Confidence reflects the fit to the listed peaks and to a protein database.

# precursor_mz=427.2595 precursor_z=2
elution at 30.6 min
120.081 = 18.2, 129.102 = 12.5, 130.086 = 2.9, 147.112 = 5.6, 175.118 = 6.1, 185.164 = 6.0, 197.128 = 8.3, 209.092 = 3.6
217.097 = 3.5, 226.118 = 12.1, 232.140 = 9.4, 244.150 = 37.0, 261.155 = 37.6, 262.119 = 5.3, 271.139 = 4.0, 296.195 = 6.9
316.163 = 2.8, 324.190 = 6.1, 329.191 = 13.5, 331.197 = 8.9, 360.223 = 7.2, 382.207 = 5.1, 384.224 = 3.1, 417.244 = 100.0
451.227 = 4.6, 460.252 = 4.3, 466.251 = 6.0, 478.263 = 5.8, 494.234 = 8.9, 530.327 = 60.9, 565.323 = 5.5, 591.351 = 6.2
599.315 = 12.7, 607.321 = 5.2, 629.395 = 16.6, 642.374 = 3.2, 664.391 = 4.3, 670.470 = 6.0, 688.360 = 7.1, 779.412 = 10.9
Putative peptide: [Gln->pyro-Glu]-QLLVGVNK
Match confidence: toss-up, 50%
Competing matches: [Gln->pyro-Glu]-QLVLGVNK [toss-up, 50%]
Neutral mass: 852.504 Da
Matched peaks under the best match:
129.102	y_1-H2O
130.086	y_1-NH3
147.112	y_1
197.128	a_2
261.155	y_2
271.139	internal GVN
360.223	y_3
417.244	y_4
629.395	y_6

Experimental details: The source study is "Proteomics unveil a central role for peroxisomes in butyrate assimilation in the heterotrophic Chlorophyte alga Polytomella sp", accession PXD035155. Species: Polytomella sp. SAG 198.80. Total cell proteins stacked in 12% SDS-PAGE, in-gel trypsin digestion; nanoLC-MS/MS on Ultimate 3000 RSLCnano with C18 column (80 min gradient) and Q Exactive HF; label-free MS1 quantification. Conditions of this sample: strain: SAG 198.80; material: cells; medium: HBP medium with butyrate (1 gC/L); time: exponential growth phase. Digested with trypsin. Spectrometer: Q Exactive HF.